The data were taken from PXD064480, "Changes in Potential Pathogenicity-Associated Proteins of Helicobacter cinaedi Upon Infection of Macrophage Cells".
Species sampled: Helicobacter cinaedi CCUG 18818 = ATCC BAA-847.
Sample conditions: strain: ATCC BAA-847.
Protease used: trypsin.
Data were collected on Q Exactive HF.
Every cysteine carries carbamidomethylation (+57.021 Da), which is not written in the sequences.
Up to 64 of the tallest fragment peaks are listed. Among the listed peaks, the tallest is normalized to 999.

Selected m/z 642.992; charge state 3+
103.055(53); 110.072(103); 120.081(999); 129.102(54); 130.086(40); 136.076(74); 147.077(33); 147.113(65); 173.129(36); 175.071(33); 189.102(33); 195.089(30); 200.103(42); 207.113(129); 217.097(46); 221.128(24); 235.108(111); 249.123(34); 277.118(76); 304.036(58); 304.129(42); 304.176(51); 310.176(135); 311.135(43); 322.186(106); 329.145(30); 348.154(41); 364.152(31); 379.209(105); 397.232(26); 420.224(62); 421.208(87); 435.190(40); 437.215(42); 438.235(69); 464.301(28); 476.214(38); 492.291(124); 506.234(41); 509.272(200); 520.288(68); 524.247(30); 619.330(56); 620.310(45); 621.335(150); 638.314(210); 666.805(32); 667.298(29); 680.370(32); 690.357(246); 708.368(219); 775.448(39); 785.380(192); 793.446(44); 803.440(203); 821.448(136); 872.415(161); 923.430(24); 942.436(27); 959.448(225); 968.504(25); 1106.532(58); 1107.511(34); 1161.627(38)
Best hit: ALHGLESLFSSFEAQYK
Confidence in the match: confident
PTMs: none | Calculated mass: 1925.9523 Da | Backbone bonds with an ion: 14 of 16 | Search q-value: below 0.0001 | From protein: Uncharacterized protein (HCBAA847_2077, A0AAI8MPB6) | Order taken from the database: A1-H3
What each peak is: immonium H at 110.072, immonium F at 120.081, y(1)-18 at 129.102, y(1)-17 at 130.086, immonium Y at 136.076, y(2)-17^2+ at 147.077, y(1) at 147.113, int SS at 175.071, int HG at 195.089, int AQ at 200.103, int FS-28 at 207.113, int FS-18 at 217.097, int FS at 235.108, int FE-28 at 249.123, int FE at 277.118, b(3)-18 at 304.176, y(2) at 310.176, int EAQ-18 at 311.135, b(3) at 322.186, int EAQ at 329.145, int FEA at 348.154, int SFE at 364.152, b(4) at 379.209, y(3)-18 at 420.224, y(3)-17 at 421.208, int SFEA at 435.190, int HGLE at 437.215, y(3) at 438.235, a(5) at 464.301, int FEAQ at 476.214, b(5) at 492.291, y(4) at 509.272, y(5)-18 at 620.310, b(6) at 621.335, y(5) at 638.314, a(7) at 680.370, b(7)-18 at 690.357, b(7) at 708.368, y(6) at 785.380, b(8)-18 at 803.440, b(8) at 821.448, y(7) at 872.415, y(8) at 959.448